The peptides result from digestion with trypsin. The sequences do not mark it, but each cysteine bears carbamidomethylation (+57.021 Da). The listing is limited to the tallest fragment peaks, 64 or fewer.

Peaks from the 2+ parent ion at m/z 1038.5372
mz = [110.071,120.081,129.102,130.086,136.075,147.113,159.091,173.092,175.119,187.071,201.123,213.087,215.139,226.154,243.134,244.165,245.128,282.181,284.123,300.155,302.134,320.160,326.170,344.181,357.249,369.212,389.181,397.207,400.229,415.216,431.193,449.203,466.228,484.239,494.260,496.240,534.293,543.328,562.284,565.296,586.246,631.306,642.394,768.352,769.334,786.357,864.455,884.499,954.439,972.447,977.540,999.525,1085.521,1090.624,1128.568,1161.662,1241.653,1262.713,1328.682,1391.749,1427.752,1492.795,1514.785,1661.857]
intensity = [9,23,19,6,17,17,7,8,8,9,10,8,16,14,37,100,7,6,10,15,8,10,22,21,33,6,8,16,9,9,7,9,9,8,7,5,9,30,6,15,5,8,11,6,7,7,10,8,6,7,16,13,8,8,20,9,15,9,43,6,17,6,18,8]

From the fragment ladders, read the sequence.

The precursor ion at m/z 1038.5372 carries charge 2+, so its neutral mass is 2075.060 Da.

y ladder, starting at 19.018 for water plus a proton, read from the C-terminus:
y1 147.113: +128.095 = K
y2 244.165: +97.052 = P
y3 357.249: +113.084 = L/I
y4 543.328: +186.079 = W
y5 642.394: +99.066 = V
y7 884.499: +242.105 = a gap that fits N + Q (order open)
y8 999.525: +115.026 = D
y9 1128.568: +129.043 = E
y10 1241.653: +113.085 = L/I
y11 1328.682: +87.029 = S
y12 1427.752: +99.070 = V
y13 1514.785: +87.033 = S
y14 1661.857: +147.072 = F
Mass difference, last y ion to MH+: 414.21 = an unassigned stretch

The b ladder begins at 1.007 (a proton) and is read from the N-terminus:
b2 243.134: +242.127 = a gap that fits E + L/I, or K + N (order open)
b3 344.181: +101.047 = T
b4 415.216: +71.035 = A
b5 562.284: +147.068 = F

Partial sequence: [242.127 Da]TAFSVSLED[242.105 Da]VWLPK. L stands for leucine or isoleucine, which have the same mass.

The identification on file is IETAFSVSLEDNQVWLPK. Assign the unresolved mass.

Gap 242.127 -> IE (242.127)
Gap 242.105 -> NQ (242.102)
Peptide mass: 2075.058 Da (calculated).

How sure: very strong, 99%
Marked peaks: y1 (147.113); y2 (244.165); y3 (357.249); y4 (543.328); y5 (642.394); y7 (884.499); y8 (999.525); y9 (1128.568); y10 (1241.653); y11 (1328.682); y12 (1427.752); y13 (1514.785); y14 (1661.857); b2 (243.134); b3 (344.181); b4 (415.216); b5 (562.284); y1-H2O (129.102); y1-NH3 (130.086); y2-H2O (226.154); b3-H2O (326.170); b4-H2O (397.207); b6-H2O (631.306); a2 (215.139); a5 (534.293); internal TA (173.092); internal SL (201.123); internal ETA-H2O (284.123); internal ETA (302.134); internal TAF (320.160); internal ETAF (449.203); imm(F) (120.081); imm(W) (159.091)